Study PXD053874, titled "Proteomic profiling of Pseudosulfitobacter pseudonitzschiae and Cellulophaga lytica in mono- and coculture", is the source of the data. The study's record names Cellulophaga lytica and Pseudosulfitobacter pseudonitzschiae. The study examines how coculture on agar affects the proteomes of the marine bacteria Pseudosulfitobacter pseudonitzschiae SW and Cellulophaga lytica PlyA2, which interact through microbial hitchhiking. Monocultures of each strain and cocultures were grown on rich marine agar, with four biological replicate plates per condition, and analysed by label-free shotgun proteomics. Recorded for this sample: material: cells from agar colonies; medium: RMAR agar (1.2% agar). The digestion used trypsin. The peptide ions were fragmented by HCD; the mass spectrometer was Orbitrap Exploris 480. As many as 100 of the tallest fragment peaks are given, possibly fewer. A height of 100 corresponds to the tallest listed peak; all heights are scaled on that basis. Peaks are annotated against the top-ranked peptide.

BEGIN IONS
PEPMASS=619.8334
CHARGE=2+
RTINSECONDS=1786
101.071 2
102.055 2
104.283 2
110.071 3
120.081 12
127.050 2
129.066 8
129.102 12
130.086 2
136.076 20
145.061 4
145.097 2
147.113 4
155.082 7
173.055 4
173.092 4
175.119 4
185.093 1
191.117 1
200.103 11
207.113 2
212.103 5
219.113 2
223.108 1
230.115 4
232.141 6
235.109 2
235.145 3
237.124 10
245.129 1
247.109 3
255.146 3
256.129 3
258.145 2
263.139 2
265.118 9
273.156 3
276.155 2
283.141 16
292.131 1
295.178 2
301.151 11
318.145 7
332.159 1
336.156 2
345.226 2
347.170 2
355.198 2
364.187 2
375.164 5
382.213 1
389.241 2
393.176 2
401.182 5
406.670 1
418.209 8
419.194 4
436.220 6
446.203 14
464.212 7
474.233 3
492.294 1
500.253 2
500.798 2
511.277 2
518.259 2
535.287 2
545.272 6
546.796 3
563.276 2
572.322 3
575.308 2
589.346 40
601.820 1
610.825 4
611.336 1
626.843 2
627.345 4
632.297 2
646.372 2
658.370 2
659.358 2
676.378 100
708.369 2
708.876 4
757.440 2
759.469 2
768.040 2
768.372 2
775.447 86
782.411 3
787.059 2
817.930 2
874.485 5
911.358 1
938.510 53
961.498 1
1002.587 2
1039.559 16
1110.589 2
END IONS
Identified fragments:
- y1, 175.119
- y2, 232.141
- y3, 345.226
- y4, 492.294
- y5, 589.346
- y6, 676.378
- y7, 775.447
- y8, 938.510
- y9, 1039.559
- y10, 1110.589
- b2, 129.066
- b3, 200.103
- b4, 301.151
- b5, 464.212
- y5-NH3, 572.322
- y6-H2O, 658.370
- y6-NH3, 659.358
- y7-H2O, 757.440
- y9-H2O 2+, 511.277
- y10-H2O 2+, 546.796
- y11-H2O 2+, 575.308
- b4-H2O, 283.141
- b5-H2O, 446.203
- b6-H2O, 545.272
- a2, 101.071
- a4, 273.156
- a5, 436.220
- parent-H2O 2+, 610.825
- internal AT-CO, 145.097
- internal AT-H2O, 155.082
- internal AT, 173.092
- internal SP, 185.093
- internal GAT-H2O, 212.103
- internal GAT, 230.115
- internal YV-CO, 235.145
- internal TY-CO, 237.124
- internal PF, 245.129
- internal TY-H2O, 247.109
- internal YV, 263.139
- internal TY, 265.118
- internal ATY-H2O, 318.145
- internal SPF, 332.159
- internal ATY, 336.156
- internal TYV, 364.187
- internal GATY, 393.176
- Imm-F, 120.081
- Imm-Y, 136.076
Proposed sequence: AGATYVSPFIGR, high
Chemical formula: C57H87N15O16; Cleavages seen: 10 of 11; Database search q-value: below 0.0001; Species: Cellulophaga lytica; Neutral mass: 1237.652 Da; Order not shown by the fragments: A1-G2